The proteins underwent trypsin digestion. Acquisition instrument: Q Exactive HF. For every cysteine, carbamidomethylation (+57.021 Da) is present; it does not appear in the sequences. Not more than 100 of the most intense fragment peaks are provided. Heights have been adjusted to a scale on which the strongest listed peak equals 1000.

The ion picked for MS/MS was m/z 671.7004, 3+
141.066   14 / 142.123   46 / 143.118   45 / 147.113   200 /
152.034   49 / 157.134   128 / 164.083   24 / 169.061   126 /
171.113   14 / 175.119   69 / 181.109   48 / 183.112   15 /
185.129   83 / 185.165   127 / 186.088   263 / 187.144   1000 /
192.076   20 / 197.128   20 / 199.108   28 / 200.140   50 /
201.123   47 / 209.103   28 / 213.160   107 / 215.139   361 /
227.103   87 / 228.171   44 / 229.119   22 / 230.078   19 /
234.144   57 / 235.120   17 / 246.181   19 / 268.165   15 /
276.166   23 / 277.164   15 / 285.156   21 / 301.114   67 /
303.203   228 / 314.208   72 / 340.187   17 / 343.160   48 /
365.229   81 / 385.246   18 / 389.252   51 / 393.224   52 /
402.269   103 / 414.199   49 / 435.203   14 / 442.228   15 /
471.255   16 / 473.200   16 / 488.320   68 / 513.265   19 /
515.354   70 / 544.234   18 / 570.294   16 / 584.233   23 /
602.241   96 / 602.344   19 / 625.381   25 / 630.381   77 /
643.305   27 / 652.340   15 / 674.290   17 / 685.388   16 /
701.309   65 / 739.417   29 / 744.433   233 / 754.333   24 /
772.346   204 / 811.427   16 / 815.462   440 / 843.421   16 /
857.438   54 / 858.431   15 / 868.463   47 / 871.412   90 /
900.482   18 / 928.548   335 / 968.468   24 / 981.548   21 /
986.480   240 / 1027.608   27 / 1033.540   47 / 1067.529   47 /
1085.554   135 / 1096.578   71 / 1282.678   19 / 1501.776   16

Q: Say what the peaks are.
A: 143.118 (VA-CO internal); 147.113 (y1); 157.134 (LA-CO internal); 171.113 (VA internal); 185.129 (LA internal); 185.165 (IV-CO internal); 186.088 (AN internal); 187.144 (a2); 197.128 (b2-H2O); 200.140 (AK internal); 201.123 (EV-CO internal); 213.160 (IV internal); 215.139 (b2); 228.171 (y2-H2O); 229.119 (EV internal); 230.078 (ND internal); 246.181 (y2); 301.114 (AND internal); 303.203 (y3); 314.208 (b3); 343.160 (NDL internal); 385.246 (b4); 402.269 (y4); 414.199 (LAND internal); 442.228 (NDLV internal); 515.354 (y5); 630.381 (y6); 685.388 (b7); 744.433 (y7); 815.462 (y8); 857.438 (b9); 928.548 (y9); 968.468 (b10-H2O); 986.480 (b10); 1027.608 (y10); 1067.529 (b11-H2O); 1085.554 (b11)

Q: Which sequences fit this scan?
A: {"TIVAKGDGDEVLANDLVGVK": "very strong"}

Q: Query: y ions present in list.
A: y1, y2, y3, y4, y5, y6, y7, y8, y9 and y10.